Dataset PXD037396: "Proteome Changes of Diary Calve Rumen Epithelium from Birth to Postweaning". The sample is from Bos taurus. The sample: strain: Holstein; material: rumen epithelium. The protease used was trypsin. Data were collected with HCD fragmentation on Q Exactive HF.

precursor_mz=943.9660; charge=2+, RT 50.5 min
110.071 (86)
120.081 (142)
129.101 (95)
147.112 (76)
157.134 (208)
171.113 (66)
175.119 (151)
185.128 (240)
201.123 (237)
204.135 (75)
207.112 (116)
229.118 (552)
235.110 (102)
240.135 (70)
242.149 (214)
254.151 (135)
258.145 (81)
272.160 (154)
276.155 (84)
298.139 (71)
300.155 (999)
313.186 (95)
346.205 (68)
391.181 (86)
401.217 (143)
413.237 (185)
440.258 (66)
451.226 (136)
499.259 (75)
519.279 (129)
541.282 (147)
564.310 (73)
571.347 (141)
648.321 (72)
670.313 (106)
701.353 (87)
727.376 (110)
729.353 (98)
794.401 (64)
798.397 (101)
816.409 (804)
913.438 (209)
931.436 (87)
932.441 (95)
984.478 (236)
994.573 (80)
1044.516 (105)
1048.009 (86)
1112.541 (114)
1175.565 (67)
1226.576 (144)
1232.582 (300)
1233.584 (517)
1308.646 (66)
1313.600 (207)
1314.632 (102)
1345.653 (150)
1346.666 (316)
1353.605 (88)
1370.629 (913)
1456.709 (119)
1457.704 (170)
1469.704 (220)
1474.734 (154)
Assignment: DLAIQ(+0.98)LGMLDPAEKDEK - 90%
Modified residues: deamidation on Q5; Calculated mass: 1885.9343 Da; Intensity explained: 53%; Observed mass: 1885.917 Da; Order not fixed by the main ion series: D1-L2, P11-A12
Fragment ions: [(129.101, "y1-H2O"), (147.112, "y1"), (157.134, "internal LA-CO"), (171.113, "internal LG"), (185.128, "internal LA"), (201.123, "a2"), (229.118, "b2"), (258.145, "y2-H2O"), (272.160, "a3"), (276.155, "y2"), (298.139, "internal PAE"), (300.155, "b3"), (391.181, "y3"), (413.237, "b4"), (519.279, "y4"), (648.321, "y5"), (701.353, "y6-H2O"), (729.353, "y13-NH3²⁺"), (794.401, "y14²⁺"), (798.397, "y7-H2O"), (816.409, "y7"), (913.438, "y8-H2O"), (931.436, "y8"), (932.441, "y8+i"), (1044.516, "y9"), (1175.565, "y10"), (1232.582, "y11"), (1345.653, "y12"), (1456.709, "y13-H2O"), (1457.704, "y13-NH3"), (1474.734, "y13")]